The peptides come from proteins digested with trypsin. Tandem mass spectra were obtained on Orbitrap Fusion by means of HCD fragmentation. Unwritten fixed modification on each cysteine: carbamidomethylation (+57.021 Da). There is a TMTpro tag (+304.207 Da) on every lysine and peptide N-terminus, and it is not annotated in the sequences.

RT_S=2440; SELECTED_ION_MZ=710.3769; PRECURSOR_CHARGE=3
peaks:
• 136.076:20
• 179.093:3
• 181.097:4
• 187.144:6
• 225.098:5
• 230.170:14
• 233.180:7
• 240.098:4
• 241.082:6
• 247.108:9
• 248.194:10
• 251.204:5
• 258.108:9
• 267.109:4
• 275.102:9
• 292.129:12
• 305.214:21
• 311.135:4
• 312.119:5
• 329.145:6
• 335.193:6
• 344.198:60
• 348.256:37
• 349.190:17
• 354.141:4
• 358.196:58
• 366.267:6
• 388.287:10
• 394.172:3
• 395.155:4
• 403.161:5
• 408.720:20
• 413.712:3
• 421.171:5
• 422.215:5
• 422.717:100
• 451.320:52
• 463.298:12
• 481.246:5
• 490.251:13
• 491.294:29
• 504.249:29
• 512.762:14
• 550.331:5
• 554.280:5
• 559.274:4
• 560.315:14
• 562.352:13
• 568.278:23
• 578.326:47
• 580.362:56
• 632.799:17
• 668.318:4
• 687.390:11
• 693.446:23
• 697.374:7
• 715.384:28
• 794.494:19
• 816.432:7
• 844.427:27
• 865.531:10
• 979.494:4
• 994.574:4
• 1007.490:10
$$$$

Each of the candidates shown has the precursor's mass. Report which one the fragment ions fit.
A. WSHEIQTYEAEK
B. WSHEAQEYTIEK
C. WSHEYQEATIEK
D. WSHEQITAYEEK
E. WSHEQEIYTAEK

Candidate C. Count of matched b and y ions: 8 for A, 11 for B, 17 for C, 8 for D and 8 for E.

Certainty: secure
Fragment assignments: 136.076 is Y immonium | 225.098 is internal SH | 240.098 is internal QE-18 | 258.108 is internal QE | 267.109 is internal HE | 292.129 is internal YQ | 305.214 is tag ion | 311.135 is internal QEA-18 | 329.145 is internal QEA | 349.190 is b3-18^2+ | 354.141 is internal SHE | 358.196 is b3^2+ | 403.161 is internal EYQ-18 | 413.712 is b4-18^2+ | 421.171 is internal EYQ | 422.717 is b4^2+ | 451.320 is y1 | 463.298 is a1 | 491.294 is b1 | 504.249 is b5^2+ | 550.331 is a2 | 559.274 is b6-18^2+ | 560.315 is b2-18 | 562.352 is y2-18 | 568.278 is b6^2+ | 578.326 is b2 | 580.362 is y2 | 632.799 is b7^2+ | 668.318 is b8^2+ | 687.390 is a3 | 693.446 is y3 | 697.374 is b3-18 | 715.384 is b3 | 794.494 is y4 | 816.432 is a4 | 844.427 is b4 | 865.531 is y5 | 979.494 is a5 | 994.574 is y6 | 1007.490 is b5